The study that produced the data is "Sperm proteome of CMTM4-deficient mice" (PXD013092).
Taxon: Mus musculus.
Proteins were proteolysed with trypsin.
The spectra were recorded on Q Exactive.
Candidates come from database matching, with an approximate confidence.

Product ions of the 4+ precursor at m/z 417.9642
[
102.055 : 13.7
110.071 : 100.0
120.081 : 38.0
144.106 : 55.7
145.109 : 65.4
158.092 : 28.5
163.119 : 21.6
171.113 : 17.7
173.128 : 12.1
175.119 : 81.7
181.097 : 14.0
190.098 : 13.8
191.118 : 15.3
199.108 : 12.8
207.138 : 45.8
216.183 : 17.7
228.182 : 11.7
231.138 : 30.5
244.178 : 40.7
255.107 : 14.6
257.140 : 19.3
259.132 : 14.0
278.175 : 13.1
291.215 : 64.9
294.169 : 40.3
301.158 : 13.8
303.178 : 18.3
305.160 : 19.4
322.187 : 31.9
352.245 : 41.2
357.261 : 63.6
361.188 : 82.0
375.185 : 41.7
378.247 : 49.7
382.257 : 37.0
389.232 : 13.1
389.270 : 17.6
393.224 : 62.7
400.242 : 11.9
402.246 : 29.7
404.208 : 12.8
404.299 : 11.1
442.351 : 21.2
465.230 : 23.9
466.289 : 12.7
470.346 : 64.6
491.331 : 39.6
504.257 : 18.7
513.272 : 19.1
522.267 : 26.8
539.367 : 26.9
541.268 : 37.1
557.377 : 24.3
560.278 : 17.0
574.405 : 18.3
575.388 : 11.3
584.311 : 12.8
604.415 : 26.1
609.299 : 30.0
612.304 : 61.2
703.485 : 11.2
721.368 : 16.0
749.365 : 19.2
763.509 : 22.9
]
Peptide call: [iTRAQ4plex]-VC[Carbamidomethyl]HAHPTLSEAFR
P(correct): 0.99
Mods: an iTRAQ 4-plex tag on the N-terminus and carbamidomethylation on C2
Elemental formula: C70[13C]3H113N22[15N]O20S
Calculated monoisotopic mass: 1667.8324 Da
Error: -2.8 ppm
Explained intensity: 43%
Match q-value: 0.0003
Source protein: Dihydrolipoyl dehydrogenase, mitochondrial (Dld, O08749)
Position in protein: 483-495
Order taken from the database: P6-L8
Interpreted peaks: 102.06 (E immonium), 110.07 (H immonium), 120.08 (F immonium), 145.11 (whole tag), 158.09 (y1-NH3), 175.12 (y1), 216.18 (a1), 244.18 (b1), 305.16 (y2-NH3), 322.19 (y2), 375.19 (b5++), 393.22 (y3), 404.21 (b2), 465.23 (b7-H2O++), 504.26 (y4-H2O), 513.27 (a3), 522.27 (y4), 541.27 (b3), 584.31 (a4), 609.30 (y5), 612.30 (b4), 721.37 (a5), 749.37 (b5)